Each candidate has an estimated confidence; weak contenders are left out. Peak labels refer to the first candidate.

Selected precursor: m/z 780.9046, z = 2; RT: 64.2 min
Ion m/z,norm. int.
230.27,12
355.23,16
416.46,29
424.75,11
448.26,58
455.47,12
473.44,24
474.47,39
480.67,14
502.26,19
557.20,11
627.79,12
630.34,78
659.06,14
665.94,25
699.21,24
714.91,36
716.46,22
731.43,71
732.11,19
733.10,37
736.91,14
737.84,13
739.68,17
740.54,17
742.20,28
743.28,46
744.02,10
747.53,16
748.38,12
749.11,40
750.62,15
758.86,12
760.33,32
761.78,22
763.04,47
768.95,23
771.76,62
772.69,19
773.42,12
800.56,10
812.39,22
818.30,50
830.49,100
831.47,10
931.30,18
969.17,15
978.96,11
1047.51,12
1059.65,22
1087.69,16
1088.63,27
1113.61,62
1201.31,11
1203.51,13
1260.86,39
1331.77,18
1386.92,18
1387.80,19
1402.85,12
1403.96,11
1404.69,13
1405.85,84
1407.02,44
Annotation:
448.26,y4
731.43,y7
818.30,y8
1059.65,y10
1203.51,y12
502.26,b4
630.34,b5
743.28,b6
830.49,b7
1113.61,b10
812.39,b7-H2O
771.76,p-H2O 2+
831.47,b7 M+1
Candidate: (tmt)-AGGSQLSPGEAMAR
Confidence: firm, 99%
Competing matches: none
Modified residues: a TMT 6/10/11-plex tag on the N-terminus | Chemical formula: C61[13C]4H110N19[15N]O22S | Explained intensity: 36% | Backbone bonds with an ion: 6 of 13 | Protein's organism: Paratrimastix pyriformis | Residues whose order the peaks leave open: A1-G2, G3-S4, P8-E10, A11-R14

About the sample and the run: organism=Paratrimastix pyriformis. Recorded for this sample: material: cells; tmt channels: differential centrifugation subcellular fractions (LOPIT). Proteins were proteolysed with trypsin. Mass spectrometer: Orbitrap Fusion. Fragmentation method: CID. Low-resolution MS/MS; allow 0.5 m/z on fragment masses.